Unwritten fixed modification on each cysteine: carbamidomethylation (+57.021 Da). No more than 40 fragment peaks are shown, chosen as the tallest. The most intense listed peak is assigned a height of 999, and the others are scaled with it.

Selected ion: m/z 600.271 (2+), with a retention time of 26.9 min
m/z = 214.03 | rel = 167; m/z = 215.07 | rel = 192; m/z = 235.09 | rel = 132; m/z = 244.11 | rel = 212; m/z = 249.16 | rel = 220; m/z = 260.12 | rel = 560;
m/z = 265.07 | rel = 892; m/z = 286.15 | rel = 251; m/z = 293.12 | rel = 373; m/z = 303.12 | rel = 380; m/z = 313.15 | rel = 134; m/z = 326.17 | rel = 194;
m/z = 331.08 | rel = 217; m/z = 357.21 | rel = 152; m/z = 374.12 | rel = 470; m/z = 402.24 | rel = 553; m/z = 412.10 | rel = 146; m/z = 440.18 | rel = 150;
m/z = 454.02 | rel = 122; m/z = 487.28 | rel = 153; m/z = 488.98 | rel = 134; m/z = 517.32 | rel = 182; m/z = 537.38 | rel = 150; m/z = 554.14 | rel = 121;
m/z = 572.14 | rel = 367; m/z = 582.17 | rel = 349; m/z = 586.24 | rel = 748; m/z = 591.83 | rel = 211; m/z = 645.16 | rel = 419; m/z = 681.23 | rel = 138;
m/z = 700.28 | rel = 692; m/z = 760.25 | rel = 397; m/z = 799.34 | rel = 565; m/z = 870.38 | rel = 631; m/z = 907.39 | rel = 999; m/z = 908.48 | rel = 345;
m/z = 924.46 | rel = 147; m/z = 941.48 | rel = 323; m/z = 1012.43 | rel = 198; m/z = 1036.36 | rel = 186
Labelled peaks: {"y2 +QR": 303.12, "y3 +V": 402.24, "y4 +D": 517.32, "y5 +Q": 645.16, "y6 +D": 760.25, "y7 +F": 907.39, "y8 +E": 1036.36, "b2 +YE": 293.12, "b3 +F": 440.18, "y2-NH3": 286.15, "a2": 265.07, "a3": 412.10, "y7 13C": 908.48}
Top candidate: YEFDQDVQR
Chance of being right: 99%
PTMs: none | Intensity explained: 41% | Bond coverage: 7 of 8 | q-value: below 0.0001 | Protein match: Protein RocB (rocB, P39635) | Observed mass: 1198.527 Da

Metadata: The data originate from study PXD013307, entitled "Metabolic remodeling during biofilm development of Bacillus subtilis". The sample originates from Bacillus subtilis subsp. subtilis NCIB 3610 = ATCC 6051 = DSM 10. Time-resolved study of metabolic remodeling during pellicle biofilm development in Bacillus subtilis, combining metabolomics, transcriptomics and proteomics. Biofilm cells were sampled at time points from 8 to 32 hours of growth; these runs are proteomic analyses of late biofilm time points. Recorded for this sample: strain: NCIB 3610; material: pellicle biofilm cells; time: 32 h. Cleavage enzyme: trypsin. The peptide ions were fragmented by HCD. Fragments were measured at unit resolution, so match them within 0.5 m/z.